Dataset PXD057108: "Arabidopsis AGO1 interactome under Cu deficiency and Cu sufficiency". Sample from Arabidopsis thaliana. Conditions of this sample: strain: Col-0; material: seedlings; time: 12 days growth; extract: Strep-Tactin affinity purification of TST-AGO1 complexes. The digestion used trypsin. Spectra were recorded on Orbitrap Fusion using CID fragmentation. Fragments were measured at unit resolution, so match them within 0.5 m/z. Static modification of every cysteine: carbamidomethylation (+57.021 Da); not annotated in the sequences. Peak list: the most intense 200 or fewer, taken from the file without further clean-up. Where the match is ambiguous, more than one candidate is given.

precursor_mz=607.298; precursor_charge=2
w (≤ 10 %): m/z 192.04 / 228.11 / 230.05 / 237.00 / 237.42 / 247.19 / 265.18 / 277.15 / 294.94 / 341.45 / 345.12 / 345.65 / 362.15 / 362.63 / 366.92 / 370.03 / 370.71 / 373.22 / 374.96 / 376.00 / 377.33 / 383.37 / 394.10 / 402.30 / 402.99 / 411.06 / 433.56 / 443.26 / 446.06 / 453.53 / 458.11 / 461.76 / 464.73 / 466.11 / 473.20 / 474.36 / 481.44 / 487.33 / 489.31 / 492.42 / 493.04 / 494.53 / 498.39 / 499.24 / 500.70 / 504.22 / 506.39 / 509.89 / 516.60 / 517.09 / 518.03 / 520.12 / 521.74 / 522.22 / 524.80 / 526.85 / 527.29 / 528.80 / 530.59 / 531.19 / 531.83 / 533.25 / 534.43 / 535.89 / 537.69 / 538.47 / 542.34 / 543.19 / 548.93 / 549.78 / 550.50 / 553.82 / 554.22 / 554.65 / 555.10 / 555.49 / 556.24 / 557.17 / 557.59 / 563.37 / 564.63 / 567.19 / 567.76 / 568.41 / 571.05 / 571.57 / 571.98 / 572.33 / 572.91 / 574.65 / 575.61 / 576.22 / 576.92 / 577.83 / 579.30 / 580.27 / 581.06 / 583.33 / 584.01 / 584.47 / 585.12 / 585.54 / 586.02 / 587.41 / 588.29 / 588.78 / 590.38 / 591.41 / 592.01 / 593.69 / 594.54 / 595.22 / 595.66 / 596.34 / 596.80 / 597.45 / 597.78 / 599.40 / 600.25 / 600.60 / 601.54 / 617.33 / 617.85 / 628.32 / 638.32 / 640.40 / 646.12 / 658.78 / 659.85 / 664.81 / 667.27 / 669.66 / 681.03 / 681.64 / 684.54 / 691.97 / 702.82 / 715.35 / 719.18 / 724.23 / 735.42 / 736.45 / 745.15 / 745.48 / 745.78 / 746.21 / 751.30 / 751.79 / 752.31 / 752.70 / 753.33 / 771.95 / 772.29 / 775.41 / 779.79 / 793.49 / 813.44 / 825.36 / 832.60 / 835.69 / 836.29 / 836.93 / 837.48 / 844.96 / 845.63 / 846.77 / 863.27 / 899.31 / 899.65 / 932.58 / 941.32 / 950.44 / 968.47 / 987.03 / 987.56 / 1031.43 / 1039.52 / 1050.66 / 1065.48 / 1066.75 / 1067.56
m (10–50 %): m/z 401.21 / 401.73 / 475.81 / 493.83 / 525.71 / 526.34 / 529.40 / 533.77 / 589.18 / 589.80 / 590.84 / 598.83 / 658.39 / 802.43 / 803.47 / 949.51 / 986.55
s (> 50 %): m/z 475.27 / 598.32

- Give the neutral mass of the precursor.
  Neutral mass: 1212.581 Da; formula: (m/z − 1.00728) × 2.

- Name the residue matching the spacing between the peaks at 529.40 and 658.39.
  With a residue mass of 129.04, glutamate (E) matches the gap of 128.99.

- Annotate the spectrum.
  401.21 = y3 +PER | 529.40 = y4 +K | 658.39 = y5 +E | 745.48 = y6 +S | 802.43 = y7 +G | 401.73 = y7^2 | 949.51 = y8 +F | 475.27 = y8^2 | 525.71 = y9^2 +T | 265.18 = b2 +YT | 813.44 = b7 | 1039.52 = b9 +PE | 247.19 = b2-H2O | 667.27 = b6-H2O | 598.32 = p-H2O^2 | 530.59 = y4+i | 803.47 = y7+i | 950.44 = y8+i

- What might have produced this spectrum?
  YTFGSEKPER - 0.99

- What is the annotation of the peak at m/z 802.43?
  You are looking at y7 at m/z 802.43, which corresponds to the last 7 residues (GSEKPER), charge 1+.

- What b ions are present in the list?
  b2, b7 and b9.

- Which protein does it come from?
  (thale cress) hypothetical protein (AT9943_LOCUS19641, A0A7G2F972), residues 747 to 756 (shared; other genes: 3).